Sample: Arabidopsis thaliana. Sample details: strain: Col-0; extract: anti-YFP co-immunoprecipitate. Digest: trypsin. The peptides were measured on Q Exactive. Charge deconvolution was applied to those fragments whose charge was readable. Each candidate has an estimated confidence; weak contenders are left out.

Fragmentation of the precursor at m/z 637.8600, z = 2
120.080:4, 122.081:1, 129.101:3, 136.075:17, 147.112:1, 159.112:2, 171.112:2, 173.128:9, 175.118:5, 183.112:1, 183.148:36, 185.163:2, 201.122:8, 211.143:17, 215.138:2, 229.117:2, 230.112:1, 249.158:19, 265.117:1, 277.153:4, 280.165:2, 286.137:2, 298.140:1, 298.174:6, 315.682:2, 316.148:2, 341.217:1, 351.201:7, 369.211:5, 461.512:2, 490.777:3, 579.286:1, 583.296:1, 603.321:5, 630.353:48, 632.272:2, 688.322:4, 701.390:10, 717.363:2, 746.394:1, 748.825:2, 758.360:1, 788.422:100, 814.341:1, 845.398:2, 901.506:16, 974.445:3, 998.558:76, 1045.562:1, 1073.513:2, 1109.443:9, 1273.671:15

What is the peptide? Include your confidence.
1) YLPISAPALSSR, probability 99%

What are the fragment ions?
m/z 136.08: immonium Y
m/z 173.13: int(IS-CO)
m/z 175.12: y1
m/z 183.11: int(IS-H2O)
m/z 183.15: int(LP-CO)
m/z 201.12: int(IS)
m/z 211.14: int(LP)
m/z 249.16: a2
m/z 277.15: b2
m/z 280.17: int(PIS-H2O)
m/z 298.17: int(PIS)
m/z 315.68: y6++
m/z 351.20: y7++
m/z 369.21: int(PISA)
m/z 490.78: y10-H2O++
m/z 630.35: y6
m/z 701.39: y7
m/z 788.42: y8
m/z 901.51: y9
m/z 998.56: y10